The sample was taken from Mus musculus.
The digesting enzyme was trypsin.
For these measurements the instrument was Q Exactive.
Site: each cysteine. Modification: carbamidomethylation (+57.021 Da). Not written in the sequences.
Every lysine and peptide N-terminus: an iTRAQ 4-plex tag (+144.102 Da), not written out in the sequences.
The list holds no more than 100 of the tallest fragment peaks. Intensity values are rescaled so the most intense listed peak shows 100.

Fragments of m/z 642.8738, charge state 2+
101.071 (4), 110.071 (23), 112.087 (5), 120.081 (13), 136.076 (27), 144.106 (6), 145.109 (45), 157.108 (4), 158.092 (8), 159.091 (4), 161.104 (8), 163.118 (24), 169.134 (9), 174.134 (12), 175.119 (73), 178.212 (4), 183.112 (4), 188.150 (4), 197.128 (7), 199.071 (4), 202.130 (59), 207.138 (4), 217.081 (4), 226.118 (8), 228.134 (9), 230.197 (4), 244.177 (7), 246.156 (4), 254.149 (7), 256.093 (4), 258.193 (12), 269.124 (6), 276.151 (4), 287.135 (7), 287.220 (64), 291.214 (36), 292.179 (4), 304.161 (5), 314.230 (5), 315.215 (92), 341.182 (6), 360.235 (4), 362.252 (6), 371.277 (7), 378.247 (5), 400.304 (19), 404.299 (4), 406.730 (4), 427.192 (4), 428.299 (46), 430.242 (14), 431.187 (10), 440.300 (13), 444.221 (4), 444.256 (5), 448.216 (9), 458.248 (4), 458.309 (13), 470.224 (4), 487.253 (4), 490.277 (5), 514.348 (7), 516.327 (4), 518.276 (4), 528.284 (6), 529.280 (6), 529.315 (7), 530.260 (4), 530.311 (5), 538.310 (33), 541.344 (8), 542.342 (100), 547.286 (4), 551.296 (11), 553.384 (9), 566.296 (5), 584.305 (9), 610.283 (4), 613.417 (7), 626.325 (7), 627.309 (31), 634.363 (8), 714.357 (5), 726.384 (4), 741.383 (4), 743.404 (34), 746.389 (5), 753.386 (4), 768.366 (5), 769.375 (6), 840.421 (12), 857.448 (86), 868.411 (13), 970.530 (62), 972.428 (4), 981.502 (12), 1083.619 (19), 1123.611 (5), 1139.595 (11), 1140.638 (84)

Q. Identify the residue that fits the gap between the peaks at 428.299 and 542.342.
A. Gap 114.043: asparagine (N), residue mass 114.043.

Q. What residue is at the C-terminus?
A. It is arginine (R).

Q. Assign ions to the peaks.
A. 112.087 (imm. R-NH3) | 145.109 (tag ion) | 157.108 (y1-H2O+) | 158.092 (y1-NH3+) | 169.134 (int. VP-CO) | 174.134 (a1+) | 175.119 (y1+) | 197.128 (int. VP) | 199.071 (int. SE-H2O) | 202.130 (b1+) | 217.081 (int. SE) | 228.134 (int. IN) | 254.149 (int. PVG) | 287.135 (y2-NH3+) | 287.220 (a2+) | 304.161 (y2+) | 315.215 (b2+) | 341.182 (int. PVGS) | 400.304 (a3+) | 428.299 (b3+) | 431.187 (y4-NH3+) | 448.216 (y4+) | 470.224 (int. PVGSE) | 514.348 (a4+) | 530.260 (y5-NH3+) | 542.342 (b4+) | 547.286 (y5+) | 626.325 (y6-H2O+) | 627.309 (y6-NH3+) | 634.363 (parent-NH3++) | 726.384 (y7-NH3+) | 743.404 (y7+) | 840.421 (y8-NH3+) | 857.448 (y8+) | 970.530 (y9+) | 1083.619 (y10+)

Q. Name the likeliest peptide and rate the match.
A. {"GIINVPVGSER": "very high"}

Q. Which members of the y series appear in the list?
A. y1, y2, y4, y5, y7, y8, y9 and y10.

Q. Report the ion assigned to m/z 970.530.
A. Ion y9+ is the peak at m/z 970.530: the last 9 residues (INVPVGSER), charge 1+.

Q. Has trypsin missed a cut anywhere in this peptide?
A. Zero missed sites.